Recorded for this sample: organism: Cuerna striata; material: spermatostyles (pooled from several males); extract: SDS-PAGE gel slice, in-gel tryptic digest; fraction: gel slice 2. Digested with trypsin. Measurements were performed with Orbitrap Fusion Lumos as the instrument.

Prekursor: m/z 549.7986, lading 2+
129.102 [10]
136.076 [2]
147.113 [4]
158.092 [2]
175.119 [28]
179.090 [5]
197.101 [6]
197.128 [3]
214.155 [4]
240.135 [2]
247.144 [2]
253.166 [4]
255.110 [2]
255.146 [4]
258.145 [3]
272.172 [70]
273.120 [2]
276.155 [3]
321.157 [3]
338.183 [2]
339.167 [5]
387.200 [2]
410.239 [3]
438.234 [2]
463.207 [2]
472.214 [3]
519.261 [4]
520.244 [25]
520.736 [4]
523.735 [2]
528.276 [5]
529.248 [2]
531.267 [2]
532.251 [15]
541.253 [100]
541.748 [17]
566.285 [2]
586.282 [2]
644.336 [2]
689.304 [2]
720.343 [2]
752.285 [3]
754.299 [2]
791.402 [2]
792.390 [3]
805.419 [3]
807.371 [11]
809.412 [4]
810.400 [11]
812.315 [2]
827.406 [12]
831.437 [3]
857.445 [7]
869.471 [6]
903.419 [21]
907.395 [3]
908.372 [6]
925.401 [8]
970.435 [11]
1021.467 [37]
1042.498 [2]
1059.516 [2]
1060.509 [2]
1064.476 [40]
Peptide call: QINVEKDPR (confidence 0.99)
Modifications: none | Molecular formula: C46H79N15O16 | Calculated mass: 1097.5829 Da | Mass error: -0.2 ppm | Explained intensity: 25% | Cleavages seen: 5 of 8 | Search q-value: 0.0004 | Order not fixed by the main ion series: Q1-I2, N3-V4, E5-K6
Marked peaks:
y2+: 272.172
y1+: 175.119
b7-NH3+: 810.400
y7+: 857.445
b3-NH3+: 339.167
y2-NH3+: 255.146
a2+: 214.155
b7-H2O+: 809.412
y3+: 387.200
y5+: 644.336
b3-H2O+: 338.183
y1-NH3+: 158.092
b4-NH3+: 438.234